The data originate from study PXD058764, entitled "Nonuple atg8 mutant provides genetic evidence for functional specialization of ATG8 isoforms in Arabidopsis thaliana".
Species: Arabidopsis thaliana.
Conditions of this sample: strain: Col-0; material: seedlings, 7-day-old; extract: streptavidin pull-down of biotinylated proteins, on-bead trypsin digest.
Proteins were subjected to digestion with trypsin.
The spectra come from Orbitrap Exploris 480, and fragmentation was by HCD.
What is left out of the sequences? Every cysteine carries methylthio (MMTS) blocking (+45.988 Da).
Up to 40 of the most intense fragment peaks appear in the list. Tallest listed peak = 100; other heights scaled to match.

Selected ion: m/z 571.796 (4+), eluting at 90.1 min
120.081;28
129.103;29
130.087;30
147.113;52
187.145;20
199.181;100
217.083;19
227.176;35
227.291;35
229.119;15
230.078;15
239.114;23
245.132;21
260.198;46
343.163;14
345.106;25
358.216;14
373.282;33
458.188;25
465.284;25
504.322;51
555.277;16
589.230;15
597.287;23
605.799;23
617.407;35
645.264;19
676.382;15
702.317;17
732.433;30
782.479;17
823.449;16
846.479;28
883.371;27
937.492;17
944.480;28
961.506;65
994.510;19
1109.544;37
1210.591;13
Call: IITHPNFNGN[Deamidated]TLDNDIMLIK (moderate); else IITHPNFN[Deamidated]GNTLDNDIMLIK (very weak)
These differ only in where the modification sits.
Organism: Sus scrofa
Matched peaks (top candidate): 147.11: y1, 260.20: y2, 373.28: y3, 187.15: y3 2+, 504.32: y4, 617.41: y5, 732.43: y6, 846.48: y7, 961.51: y8, 227.18: b2, 465.28: b4, 676.38: b6, 823.45: b7, 937.49: b8, 994.51: b9, 1109.54: b10, 555.28: b10 2+, 1210.59: b11, 605.80: b11 2+, 129.10: y1-H2O, 130.09: y1-NH3, 944.48: y8-NH3, 597.29: b11-NH3 2+, 199.18: a2, 217.08: N[Deamidated]T internal, 229.12: LD internal, 230.08: DN internal, 239.11: TH internal, 245.13: IM internal, 343.16: LDN internal, 345.11: DND internal, 358.22: IML internal, 458.19: LDND internal, 645.26: PNFNGN[Deamidated] internal, 120.08: Imm-F